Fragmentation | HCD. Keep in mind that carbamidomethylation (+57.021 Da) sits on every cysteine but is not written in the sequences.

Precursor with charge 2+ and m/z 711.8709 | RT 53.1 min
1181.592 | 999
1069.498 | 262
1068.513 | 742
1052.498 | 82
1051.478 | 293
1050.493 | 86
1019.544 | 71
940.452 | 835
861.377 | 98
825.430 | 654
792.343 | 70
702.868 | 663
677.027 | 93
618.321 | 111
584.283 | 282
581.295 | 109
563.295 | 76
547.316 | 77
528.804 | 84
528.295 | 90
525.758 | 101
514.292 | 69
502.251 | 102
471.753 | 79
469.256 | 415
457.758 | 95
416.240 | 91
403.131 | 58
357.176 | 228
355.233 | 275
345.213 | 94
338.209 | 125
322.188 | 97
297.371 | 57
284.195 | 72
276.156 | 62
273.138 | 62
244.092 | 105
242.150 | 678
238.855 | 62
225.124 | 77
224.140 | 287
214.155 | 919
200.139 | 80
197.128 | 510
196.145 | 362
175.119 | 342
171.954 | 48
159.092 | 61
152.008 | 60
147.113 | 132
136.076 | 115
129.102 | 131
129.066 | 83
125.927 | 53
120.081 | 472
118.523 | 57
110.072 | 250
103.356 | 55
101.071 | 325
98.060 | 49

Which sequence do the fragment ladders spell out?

The precursor at m/z 711.8709 with charge 2+ has a neutral mass of 1421.727 Da.

In the y series, reading runs from the C-terminus and begins at water plus a proton (19.018):
y1 175.119: +156.101 = R
y2 322.188: +147.069 = F
y3 469.256: +147.068 = F
y4 584.283: +115.027 = D
y6 825.430: +241.147 = a mass that would fit L/I + Q
y7 940.452: +115.022 = D
y8 1068.513: +128.061 = Q
y9 1181.592: +113.079 = L/I
From the last y ion to the whole peptide (MH+): 241.14 = a mass that would fit L/I + Q

Beginning at a proton (1.007), read the b ions from the N-terminus:
b2 242.150: +241.143 = a mass that would fit L/I + Q
b3 355.233: +113.083 = L/I

Combined: (241.143 Da)LQD(241.147 Da)DFFR. These steps give only the mass of each gap. Each L may be isoleucine.

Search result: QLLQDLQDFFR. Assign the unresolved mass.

241.143 = QL (calculated 241.143)
241.147 = LQ (calculated 241.143)
Whole peptide: calculated 1421.730 Da, measured 1421.727.

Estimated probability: 99%
Annotation:
101.071 → a1
120.081 → Imm-F
175.119 → y1
214.155 → a2
224.140 → b2-H2O
225.124 → b2-NH3
242.150 → b2
244.092 → int(QD)
322.188 → y2
338.209 → b3-NH3
355.233 → b3
357.176 → int(LQD)
469.256 → y3
525.758 → y8-H2O^2+
581.295 → b5-NH3
584.283 → y4
702.868 → p-H2O^2+
825.430 → y6
940.452 → y7
1050.493 → y8-H2O
1051.478 → y8-NH3
1068.513 → y8
1181.592 → y9